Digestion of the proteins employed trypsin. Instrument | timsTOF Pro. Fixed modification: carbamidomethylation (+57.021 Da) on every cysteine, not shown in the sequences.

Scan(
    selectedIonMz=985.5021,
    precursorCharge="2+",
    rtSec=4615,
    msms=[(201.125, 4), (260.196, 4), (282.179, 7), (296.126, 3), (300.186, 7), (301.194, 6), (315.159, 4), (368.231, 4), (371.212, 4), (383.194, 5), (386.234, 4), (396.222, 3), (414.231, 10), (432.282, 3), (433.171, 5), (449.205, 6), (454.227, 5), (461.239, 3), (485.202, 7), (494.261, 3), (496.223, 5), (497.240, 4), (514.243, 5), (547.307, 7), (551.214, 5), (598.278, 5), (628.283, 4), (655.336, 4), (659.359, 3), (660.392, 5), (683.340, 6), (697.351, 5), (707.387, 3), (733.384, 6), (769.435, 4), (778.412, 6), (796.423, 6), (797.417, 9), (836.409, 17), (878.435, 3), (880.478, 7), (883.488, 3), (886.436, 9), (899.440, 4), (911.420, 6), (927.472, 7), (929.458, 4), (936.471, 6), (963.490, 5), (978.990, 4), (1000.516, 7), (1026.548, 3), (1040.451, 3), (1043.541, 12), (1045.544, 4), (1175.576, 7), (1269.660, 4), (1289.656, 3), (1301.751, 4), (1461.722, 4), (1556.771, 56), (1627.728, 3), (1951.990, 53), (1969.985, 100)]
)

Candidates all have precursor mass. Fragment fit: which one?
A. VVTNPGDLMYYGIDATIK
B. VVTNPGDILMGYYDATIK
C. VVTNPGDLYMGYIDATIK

Answer A: VVTNPGDLMYYGIDATIK.

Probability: 99%
Assignments: 260.196: y2, 432.282: y4, 547.307: y5, 660.392: y6, 880.478: y8, 1043.541: y9, 1556.771: y14, 886.436: y16^2, 300.186: b3, 414.231: b4, 683.340: b7, 796.423: b8, 927.472: b9, 1269.660: y11-H2O, 282.179: b3-H2O, 396.222: b4-H2O, 494.261: b5-NH3, 778.412: b8-H2O, 1969.985: precursor, 383.194: internal-PGDL, 449.205: internal-YGID, 497.240: internal-YYGI